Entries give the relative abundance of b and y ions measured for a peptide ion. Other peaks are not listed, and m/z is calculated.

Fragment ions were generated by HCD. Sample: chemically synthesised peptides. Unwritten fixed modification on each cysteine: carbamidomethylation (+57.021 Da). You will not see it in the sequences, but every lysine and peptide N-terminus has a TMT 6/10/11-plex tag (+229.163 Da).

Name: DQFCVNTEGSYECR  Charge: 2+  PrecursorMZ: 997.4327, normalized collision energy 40
175.119 400 y1
335.150 669 y2
345.197 999 b1
464.192 70 y3
473.256 509 b2
620.324 250 b3
627.255 50 y4
714.288 40 y5
771.309 240 y6
780.355 320 b4
879.423 120 b5
900.352 40 y7
993.466 100 b6
1001.399 50 y8
1094.514 20 b7
1115.442 60 y9
1214.511 40 y10
1223.556 20 b8
1280.578 10 b9
1367.610 20 b10
1374.541 50 y11
1521.610 30 y12
1649.668 40 y13

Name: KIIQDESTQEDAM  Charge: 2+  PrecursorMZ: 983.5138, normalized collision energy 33
150.058 70 y1
221.095 60 y2
336.122 10 y3
465.165 20 y4
587.428 210 b1
593.224 20 y5
593.366 320 b6²⁺
636.882 320 b7²⁺
687.406 280 b8²⁺
694.271 10 y6
700.512 140 b2
751.435 400 b9²⁺
813.596 150 b3
815.956 310 b10²⁺
873.470 999 b11²⁺
908.988 220 b12²⁺
941.655 90 b4
1056.682 160 b5
1185.724 120 b6
1272.756 90 b7
1373.804 60 b8
1501.863 20 b9

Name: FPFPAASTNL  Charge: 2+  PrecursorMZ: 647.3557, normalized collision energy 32
132.102 40 y1
246.145 210 y2
347.193 40 y3
377.239 250 b1
474.291 30 b2
621.360 999 b3
673.352 40 y7
789.450 579 b5
860.487 549 b6
947.519 210 b7
1048.567 90 b8

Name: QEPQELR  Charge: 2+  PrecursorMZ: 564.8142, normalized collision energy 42
175.119 869 y1
288.203 949 y2
358.229 440 b1
417.246 50 y3
487.271 999 b2
584.324 90 b3
642.357 699 y5
712.383 370 b4
771.400 120 y6
841.425 380 b5

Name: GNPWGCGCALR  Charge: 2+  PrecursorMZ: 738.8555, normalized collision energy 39
175.119 999 y1
287.192 360 b1
288.203 70 y2
359.240 40 y3
401.235 759 b2
498.287 120 b3
576.292 50 y5
684.367 250 b4
736.323 70 y6
741.388 200 b5
793.344 260 y7
901.419 70 b6
979.424 100 y8
1076.476 340 y9
1118.471 80 b8
1189.508 80 b9
1302.592 70 b10

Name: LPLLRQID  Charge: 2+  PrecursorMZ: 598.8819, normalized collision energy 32
134.045 24 y1
247.129 49 y2
343.254 999 b1
375.187 24 y3
411.792 329 b5²⁺
427.758 37 y7²⁺
440.307 24 b2
475.821 292 b6²⁺
531.289 24 y4
532.363 573 b7²⁺
553.391 158 b3
644.373 24 y5
666.475 146 b4
757.457 12 y6
822.576 24 b5
854.509 926 y7

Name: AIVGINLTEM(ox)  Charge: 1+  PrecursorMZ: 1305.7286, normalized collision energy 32
166.053 30 y1
295.096 20 y2
301.207 340 b1
396.144 50 y3
414.291 709 b2
509.228 20 y4
513.360 769 b3
570.381 959 b4
623.271 20 y5
683.465 849 b5
793.376 20 y7
797.508 999 b6
910.592 629 b7
1011.640 380 b8
1140.683 290 b9

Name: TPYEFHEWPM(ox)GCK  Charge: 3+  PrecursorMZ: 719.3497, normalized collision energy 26
331.218 50 b1
376.276 30 y1
419.212 440 y5²⁺
502.756 260 b6²⁺
512.251 170 y6²⁺
536.306 20 y2
567.277 999 b7²⁺
576.773 10 y7²⁺
593.328 90 y3
645.302 50 y8²⁺
660.317 470 b8²⁺
708.843 50 b9²⁺
720.377 140 b4
740.363 40 y4
782.361 30 b10²⁺
810.871 10 b11²⁺
837.416 420 y5
867.445 110 b5
913.416 30 y12²⁺
1004.504 40 b6
1023.495 60 y6
1133.547 60 b7
1152.538 20 y7
1319.626 30 b8

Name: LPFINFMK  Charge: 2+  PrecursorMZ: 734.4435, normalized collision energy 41
343.254 999 b1
376.276 519 y1
440.307 90 b2
507.316 420 y2
587.375 230 b3
654.385 340 y3
700.460 100 b4
768.428 490 y4
814.502 130 b5
881.512 220 y5
961.571 50 b6
1028.580 100 y6
1092.611 10 b7
1125.633 470 y7

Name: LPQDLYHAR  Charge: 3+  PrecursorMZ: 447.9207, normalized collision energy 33
175.119 220 y1
192.111 250 y3²⁺
246.156 240 y2
273.643 140 y4²⁺
330.185 70 y5²⁺
343.254 999 b1
383.215 619 y3
387.698 20 y6²⁺
440.307 40 b2
500.254 40 y8²⁺
546.278 709 y4
568.366 120 b3
659.362 160 y5
683.393 729 b4
774.389 170 y6
796.477 110 b5
902.448 20 y7
959.540 30 b6